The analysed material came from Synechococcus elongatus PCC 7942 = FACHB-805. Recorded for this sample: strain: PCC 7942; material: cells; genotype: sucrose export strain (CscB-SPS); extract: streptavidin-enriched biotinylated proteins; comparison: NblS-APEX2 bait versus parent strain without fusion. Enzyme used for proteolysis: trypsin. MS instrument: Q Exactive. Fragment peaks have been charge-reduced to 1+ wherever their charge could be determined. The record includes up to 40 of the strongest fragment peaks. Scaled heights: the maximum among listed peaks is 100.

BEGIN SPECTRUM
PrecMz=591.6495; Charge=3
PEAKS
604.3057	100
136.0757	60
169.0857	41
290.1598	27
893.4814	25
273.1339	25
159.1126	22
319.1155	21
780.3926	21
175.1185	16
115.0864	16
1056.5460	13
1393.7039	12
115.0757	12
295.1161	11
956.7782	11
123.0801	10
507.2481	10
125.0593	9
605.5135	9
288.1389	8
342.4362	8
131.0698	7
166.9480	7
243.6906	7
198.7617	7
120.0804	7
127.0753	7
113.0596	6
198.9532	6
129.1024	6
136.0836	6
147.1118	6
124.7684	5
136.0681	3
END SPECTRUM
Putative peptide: NRPVPTDLYLPSGTSR
P(correct): 90%
Next best: n/a
Modifications: none | Calculated mass: 1771.9217 Da | Error: +2.8 ppm | Share of listed intensity explained: 46% | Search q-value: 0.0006 | Taxon: Synechococcus elongatus | Observed mass: 1771.927 Da | Order taken from the database: N1-D7, S12-S15
Ion assignments: y_1 at 175.1185, y_5 at 507.2481, y_6 at 604.3057, b_7 at 780.3926, b_8 at 893.4814, b_9 at 1056.5460, b_2-18^2+ at 127.0753, b_13-17 at 1393.7039, imm(Y) at 136.0757